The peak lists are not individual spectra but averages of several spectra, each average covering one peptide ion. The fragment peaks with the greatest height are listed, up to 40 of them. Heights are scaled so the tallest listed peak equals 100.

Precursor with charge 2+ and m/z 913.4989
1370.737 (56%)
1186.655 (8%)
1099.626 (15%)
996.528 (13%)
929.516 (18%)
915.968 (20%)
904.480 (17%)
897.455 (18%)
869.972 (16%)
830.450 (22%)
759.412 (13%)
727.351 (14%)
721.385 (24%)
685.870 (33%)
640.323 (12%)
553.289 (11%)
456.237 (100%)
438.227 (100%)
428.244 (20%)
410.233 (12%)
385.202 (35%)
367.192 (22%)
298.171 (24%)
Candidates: {"SPLSAPSSGIVAEQLIEK": "99%"}
Formula: C80H136N20O28
Explained intensity: 95%
Bond coverage: 10 of 17
Ions assigned:
298.171	b3
367.192	b4-H2O
385.202	b4
428.244	a5
438.227	b5-H2O
456.237	b5
553.289	b6
640.323	b7
685.870	y13^2+
721.385	y14^2+
727.351	b8
759.412	y6
830.450	y7
869.972	y17^2+
897.455	b10
904.480	precursor-H2O^2+
929.516	y8
996.528	b11
1099.626	y10
1186.655	y11
1370.737	y13

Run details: Sampled organism(s): Zea mays. Fragmentation method: CID.